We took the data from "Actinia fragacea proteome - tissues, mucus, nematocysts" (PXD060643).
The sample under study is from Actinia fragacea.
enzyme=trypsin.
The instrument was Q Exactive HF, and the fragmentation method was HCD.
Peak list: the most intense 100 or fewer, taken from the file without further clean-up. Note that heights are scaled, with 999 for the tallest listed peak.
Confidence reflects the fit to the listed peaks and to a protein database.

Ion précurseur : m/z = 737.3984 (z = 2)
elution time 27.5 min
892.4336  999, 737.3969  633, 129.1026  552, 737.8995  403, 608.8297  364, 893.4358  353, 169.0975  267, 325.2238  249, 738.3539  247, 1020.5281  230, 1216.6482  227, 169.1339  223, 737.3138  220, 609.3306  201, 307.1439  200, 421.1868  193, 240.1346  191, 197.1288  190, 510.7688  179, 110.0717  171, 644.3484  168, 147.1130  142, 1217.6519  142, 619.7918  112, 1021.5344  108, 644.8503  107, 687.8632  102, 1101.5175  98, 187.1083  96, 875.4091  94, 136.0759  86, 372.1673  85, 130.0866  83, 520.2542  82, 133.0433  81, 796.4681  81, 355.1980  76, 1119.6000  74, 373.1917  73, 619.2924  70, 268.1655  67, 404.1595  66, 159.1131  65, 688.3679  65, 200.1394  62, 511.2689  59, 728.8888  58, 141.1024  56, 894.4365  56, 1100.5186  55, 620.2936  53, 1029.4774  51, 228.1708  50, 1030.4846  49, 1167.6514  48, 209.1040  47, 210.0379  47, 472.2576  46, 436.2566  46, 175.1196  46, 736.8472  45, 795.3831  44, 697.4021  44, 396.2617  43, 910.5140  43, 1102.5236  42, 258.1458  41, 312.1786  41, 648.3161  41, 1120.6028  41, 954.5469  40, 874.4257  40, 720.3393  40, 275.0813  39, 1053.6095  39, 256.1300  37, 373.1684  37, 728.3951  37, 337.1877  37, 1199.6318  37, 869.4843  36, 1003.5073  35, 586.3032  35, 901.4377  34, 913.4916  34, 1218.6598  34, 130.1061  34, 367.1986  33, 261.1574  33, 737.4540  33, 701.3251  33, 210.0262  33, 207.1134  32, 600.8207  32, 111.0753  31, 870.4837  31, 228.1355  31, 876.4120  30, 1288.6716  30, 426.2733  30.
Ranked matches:
1. VSAPVKPFQVNC(cam)K (secure)
Modifications: carbamidomethylation on C12
Formula: C66H108N18O18S
Theoretical neutral mass: 1472.7810 Da
Intensity explained: 78%
Backbone bonds with an ion: 12 of 12
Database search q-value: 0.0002
Protein: ZP domain-containing protein-like isoform X1 (LOC116301747, A0A6P8IIX6)
Observed mass: 1472.782 Da
Residues the ladder does not order: none
Peak identities: 147.1130: y1, 307.1439: y2, 421.1868: y3, 520.2542: y4, 648.3161: y5, 795.3831: y6, 892.4336: y7, 1020.5281: y8, 510.7688: y8++, 1119.6000: y9, 1216.6482: y10, 608.8297: y10++, 644.3484: y11++, 687.8632: y12++, 187.1083: b2, 258.1458: b3, 355.1980: b4, 954.5469: b9, 1053.6095: b10, 1167.6514: b11, 129.1026: y1-H2O, 130.0866: y1-NH3, 404.1595: y3-NH3, 875.4091: y7-NH3, 1003.5073: y8-NH3, 1199.6318: y10-NH3, 169.0975: b2-H2O, 240.1346: b3-H2O, 337.1877: b4-H2O, 436.2566: b5-H2O, 159.1131: a2, 728.3951: precursor-H2O++, 728.8888: precursor-NH3++, 737.3969: precursor++, 169.1339: PV-CO internal, 197.1288: PV internal, 200.1394: QV-CO internal, 228.1355: QV internal, 228.1708: VK internal, 256.1300: SAP internal, 268.1655: APV internal, 275.0813: NC(cam) internal, 325.2238: PVK internal, 396.2617: APVK internal, 472.2576: PFQV internal, 586.3032: PFQVN internal, 697.4021: PVKPFQ internal, 133.0433: Imm-C(cam), 130.1061: y1-H2O 13C, 511.2689: y8++ 13C, 609.3306: y10++ 13C, 644.8503: y11++ 13C, 688.3679: y12++ 13C, 737.8995: precursor++ 13C, 876.4120: y7-NH3 13C, 893.4358: y7 13C, 894.4365: y7 13C2, 1021.5344: y8 13C, 1120.6028: y9 13C, 1217.6519: y10 13C, 1218.6598: y10 13C2